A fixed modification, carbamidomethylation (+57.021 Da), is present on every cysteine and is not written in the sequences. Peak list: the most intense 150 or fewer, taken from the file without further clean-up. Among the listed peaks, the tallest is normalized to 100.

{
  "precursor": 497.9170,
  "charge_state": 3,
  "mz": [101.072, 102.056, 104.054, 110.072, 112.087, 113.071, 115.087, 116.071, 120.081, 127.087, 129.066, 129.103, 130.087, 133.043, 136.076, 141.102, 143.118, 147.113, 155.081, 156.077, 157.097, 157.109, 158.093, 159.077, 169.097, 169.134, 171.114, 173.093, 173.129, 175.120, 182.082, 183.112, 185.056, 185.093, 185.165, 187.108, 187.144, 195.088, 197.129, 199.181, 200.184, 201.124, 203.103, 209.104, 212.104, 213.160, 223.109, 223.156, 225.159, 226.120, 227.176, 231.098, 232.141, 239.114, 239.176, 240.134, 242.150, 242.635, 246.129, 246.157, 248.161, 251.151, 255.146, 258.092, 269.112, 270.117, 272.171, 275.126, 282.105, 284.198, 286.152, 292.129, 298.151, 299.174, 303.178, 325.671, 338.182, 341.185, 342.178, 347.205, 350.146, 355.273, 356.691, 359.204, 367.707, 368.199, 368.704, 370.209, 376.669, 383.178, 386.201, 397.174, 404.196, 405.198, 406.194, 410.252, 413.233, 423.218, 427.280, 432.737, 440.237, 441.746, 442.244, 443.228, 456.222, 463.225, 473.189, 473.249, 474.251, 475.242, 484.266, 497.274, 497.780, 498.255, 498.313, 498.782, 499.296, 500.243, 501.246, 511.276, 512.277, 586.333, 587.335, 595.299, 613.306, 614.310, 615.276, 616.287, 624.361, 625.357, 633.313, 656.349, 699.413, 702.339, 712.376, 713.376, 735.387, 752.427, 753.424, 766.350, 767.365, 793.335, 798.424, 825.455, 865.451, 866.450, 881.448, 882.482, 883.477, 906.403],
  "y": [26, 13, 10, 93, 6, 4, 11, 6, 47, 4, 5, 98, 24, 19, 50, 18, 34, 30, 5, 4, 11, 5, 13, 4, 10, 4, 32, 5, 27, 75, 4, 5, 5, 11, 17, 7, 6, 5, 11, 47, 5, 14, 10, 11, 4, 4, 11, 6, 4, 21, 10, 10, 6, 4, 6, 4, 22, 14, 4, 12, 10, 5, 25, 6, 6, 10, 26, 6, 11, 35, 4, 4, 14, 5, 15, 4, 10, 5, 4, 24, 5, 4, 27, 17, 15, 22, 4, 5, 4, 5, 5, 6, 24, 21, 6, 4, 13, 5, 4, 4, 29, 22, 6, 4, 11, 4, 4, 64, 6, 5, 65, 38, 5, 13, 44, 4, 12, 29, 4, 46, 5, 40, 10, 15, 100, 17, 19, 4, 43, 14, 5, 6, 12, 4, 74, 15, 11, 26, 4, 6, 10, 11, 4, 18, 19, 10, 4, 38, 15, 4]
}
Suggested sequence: SLHHGTCLLNSPR, probability 90%
PTMs: only the fixed ones
Calculated monoisotopic mass: 1490.7412 Da
Precursor error: -8.1 ppm
Explained intensity: 21%
Backbone bonds with an ion: 10 of 12
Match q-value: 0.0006
From protein: Putative lipoate-protein ligase A (NCU05421, V5IQZ2)
Residues: 208-220
Protein's organism: Neurospora crassa
Ions assigned: 110.072: immonium H; 175.120: y1; 473.249: y4; 586.333: y5; 173.129: a2; 272.171: y2; 255.146: y2-17; 133.043: immonium C(cam); 359.204: y3; 201.124: b2; 158.093: y1-17; 699.413: y6; 456.222: y4-17; 793.335: b7; 587.335: y5 M+1; 338.182: b3; 112.087: immonium R-17; 397.174: b7^2+; 474.251: y4 M+1; 157.109: y1-18; 183.112: b2-18; 633.313: b6; 475.242: b4; 501.246: internal-CLLN; 342.178: y3-17

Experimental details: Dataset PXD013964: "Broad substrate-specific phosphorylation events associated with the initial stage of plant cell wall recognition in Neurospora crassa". Origin (species): Neurospora crassa. Recorded for this sample: strain: FGSC 2489; genotype: wild type; medium: Vogel's salts, pre-grown on 2% sucrose; treatment: cellobiose; dose: 0.5%; time: 2 minute. Peptides were generated by digestion with trypsin. MS used: Q Exactive.